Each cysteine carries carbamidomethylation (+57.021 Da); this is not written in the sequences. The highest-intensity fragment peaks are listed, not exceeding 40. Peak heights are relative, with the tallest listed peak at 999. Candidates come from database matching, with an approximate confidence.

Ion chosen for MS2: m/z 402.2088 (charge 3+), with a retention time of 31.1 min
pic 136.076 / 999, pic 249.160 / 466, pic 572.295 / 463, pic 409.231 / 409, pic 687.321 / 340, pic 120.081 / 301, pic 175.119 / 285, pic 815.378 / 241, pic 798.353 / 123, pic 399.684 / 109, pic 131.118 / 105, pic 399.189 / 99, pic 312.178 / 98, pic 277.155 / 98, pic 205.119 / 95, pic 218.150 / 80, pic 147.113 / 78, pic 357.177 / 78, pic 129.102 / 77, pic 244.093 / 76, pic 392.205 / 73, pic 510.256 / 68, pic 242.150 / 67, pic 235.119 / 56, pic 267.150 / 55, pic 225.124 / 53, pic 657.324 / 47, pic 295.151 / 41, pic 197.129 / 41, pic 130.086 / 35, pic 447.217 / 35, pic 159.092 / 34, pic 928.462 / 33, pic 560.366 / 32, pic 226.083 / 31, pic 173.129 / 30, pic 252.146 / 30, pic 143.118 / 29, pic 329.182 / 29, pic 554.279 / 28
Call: LYLQDYPHR (prob. 99%)
Chemical formula: C56H81N15O15
Monoisotopic mass: 1203.6037 Da
Precursor mass error: +0.8 ppm
Explained intensity: 78%
Bond coverage: 7 of 8
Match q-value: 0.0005
Precursor neutral mass: 1203.605 Da
Residues the ladder does not order: L1-Y2
Fragment matches:
175.119	y1+
312.178	y2+
409.231	y3+
205.119	y3++
572.295	y4+
687.321	y5+
815.378	y6+
928.462	y7+
277.155	b2+
295.151	y2-NH3+
392.205	y3-NH3+
798.353	y6-NH3+
399.189	y6-H2O++
399.684	y6-NH3++
249.160	a2+
235.119	PH internal
242.150	LQ internal
244.093	QD internal
357.177	LQD internal
136.076	Imm-Y

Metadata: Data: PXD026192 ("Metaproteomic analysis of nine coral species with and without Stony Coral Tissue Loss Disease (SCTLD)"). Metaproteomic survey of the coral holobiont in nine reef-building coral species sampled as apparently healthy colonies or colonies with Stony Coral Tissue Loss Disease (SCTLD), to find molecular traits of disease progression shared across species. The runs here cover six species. Experimental condition: organism: Meandrina meandrites; material: coral nubbin (tissue with skeleton). The digestion used trypsin. Instrument used: Orbitrap Fusion Lumos.